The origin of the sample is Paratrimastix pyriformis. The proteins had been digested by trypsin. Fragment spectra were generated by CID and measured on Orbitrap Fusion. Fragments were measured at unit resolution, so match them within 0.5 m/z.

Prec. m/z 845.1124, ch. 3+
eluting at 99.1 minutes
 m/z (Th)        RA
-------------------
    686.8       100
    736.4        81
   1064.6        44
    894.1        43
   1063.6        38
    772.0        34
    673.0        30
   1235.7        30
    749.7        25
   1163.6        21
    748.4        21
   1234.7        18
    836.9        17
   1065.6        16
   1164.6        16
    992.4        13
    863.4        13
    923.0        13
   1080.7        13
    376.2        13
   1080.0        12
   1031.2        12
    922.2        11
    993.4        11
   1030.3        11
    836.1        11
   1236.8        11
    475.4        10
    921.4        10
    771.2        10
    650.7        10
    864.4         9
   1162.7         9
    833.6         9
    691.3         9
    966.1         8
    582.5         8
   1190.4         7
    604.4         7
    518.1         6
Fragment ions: 376.2 = y1 +K(tmt) | 475.4 = y2 +V | 604.4 = y3 +E | 748.4 = y5 +GS | 863.4 = y6 +D | 992.4 = y7 +E | 1063.6 = y8 +A | 1162.7 = y9 +V | 650.7 = y10(2+) +H | 921.4 = b6 | 518.1 = b7(2+) +I | 1163.6 = b8 +E | 1234.7 = b9 +A | 686.8 = b10(2+) +H | 736.4 = b11(2+) +V | 836.1 = b13(2+) +AE | 1030.3 = b17(2+) | 1080.0 = b18(2+) +V | 691.3 = y4 or b4 | 922.2 = y15(2+) or b15(2+) | 1164.6 = b8+i
Candidate: (tmt)-GLQYTEIEAHVAEDGSEVK(tmt) (99%)
Modified residues: a TMT 6/10/11-plex tag on the N-terminus and a TMT 6/10/11-plex tag on K19
Elemental formula: C105[13C]8H179N25[15N]2O38
Calculated mass: 2532.3113 Da
Share of listed intensity explained: 56%
Protein's organism: Paratrimastix pyriformis
Precursor neutral mass: 2532.315 Da